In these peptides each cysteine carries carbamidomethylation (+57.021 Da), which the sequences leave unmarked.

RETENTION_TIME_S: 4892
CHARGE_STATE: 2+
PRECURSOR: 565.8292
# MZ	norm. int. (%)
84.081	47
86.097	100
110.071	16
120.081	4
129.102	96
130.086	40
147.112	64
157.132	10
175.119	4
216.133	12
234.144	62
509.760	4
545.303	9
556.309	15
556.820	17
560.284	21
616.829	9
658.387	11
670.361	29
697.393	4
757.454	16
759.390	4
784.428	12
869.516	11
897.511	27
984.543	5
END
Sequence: ARDLQLSLSK, 0.90
Formula: C48H87N15O16; Precursor error: -1.5 ppm; Bonds covered: 4 of 9; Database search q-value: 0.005; Protein match: ferredoxin--NADP(+) reductase (fpr-II, Q88E22); Location: 238-247; Taxon: Pseudomonas putida; Observed mass: 1129.644 Da; Stretches of unproven order: A1-L6
Identified fragments:
- 147.112: y1
- 234.144: y2
- 697.393: b6
- 784.428: b7
- 897.511: b8
- 984.543: b9
- 129.102: y1-H2O
- 130.086: y1-NH3
- 216.133: y2-H2O
- 869.516: a8
- 556.820: precursor-H2O++
- 84.081: imm. K-NH3
- 86.097: imm. L/I

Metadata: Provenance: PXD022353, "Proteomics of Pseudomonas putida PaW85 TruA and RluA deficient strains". Source species: Pseudomonas putida KT2440. Sample conditions: strain: PaW85 (KT2440 isogenic); material: whole cells; genotype: rluA deletion; medium: M9 glucose + casamino acids; time: mid-log phase. Enzymatic digestion was performed using trypsin. Data acquired on LTQ Orbitrap XL.